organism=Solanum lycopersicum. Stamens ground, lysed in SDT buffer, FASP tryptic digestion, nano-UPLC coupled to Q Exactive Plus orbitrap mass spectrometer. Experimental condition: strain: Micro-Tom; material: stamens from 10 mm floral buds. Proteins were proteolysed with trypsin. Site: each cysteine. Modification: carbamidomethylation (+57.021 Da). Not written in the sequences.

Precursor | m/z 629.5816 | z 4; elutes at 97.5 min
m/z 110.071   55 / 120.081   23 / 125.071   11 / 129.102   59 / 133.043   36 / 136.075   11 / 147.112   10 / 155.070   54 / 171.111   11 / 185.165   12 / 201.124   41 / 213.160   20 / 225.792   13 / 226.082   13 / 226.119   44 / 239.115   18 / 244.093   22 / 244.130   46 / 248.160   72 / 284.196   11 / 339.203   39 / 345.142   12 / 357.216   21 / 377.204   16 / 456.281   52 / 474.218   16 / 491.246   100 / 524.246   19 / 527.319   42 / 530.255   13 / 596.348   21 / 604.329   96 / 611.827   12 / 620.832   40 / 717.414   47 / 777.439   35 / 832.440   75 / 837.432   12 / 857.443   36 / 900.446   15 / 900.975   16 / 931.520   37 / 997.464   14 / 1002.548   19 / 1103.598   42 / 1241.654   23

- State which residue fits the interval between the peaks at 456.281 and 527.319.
  The spacing comes out at 71.038. That corresponds to alanine (A), residue mass 71.037.

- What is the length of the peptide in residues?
  Residues: 23.

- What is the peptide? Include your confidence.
  DKLVASTSCSLLHTAVDLINETK 99%

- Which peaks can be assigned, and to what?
  y4 = 491.246; y5 = 604.329; y7 = 832.440; y2 = 248.160; y1-H2O = 129.102; immonium H = 110.071; b4 = 456.281; y6 = 717.414; b2 = 244.130; b2-H2O = 226.119; b5 = 527.319; y10 = 1103.598; internal SL = 201.124; y11++ = 620.832; b3-H2O = 339.203; y8 = 931.520; y15++ = 857.443; immonium C(cam) = 133.043; y14++ = 777.439; internal NE = 244.093; b3 = 357.216; b6-H2O = 596.348; internal LV = 213.160; y9 = 1002.548; internal HT = 239.115; y3 = 377.204; y4-NH3 = 474.218; internal NE-H2O = 226.082; internal LV-CO = 185.165; internal NET = 345.142; y11-H2O++ = 611.827; internal LVA = 284.196; internal VA = 171.111; y1 = 147.112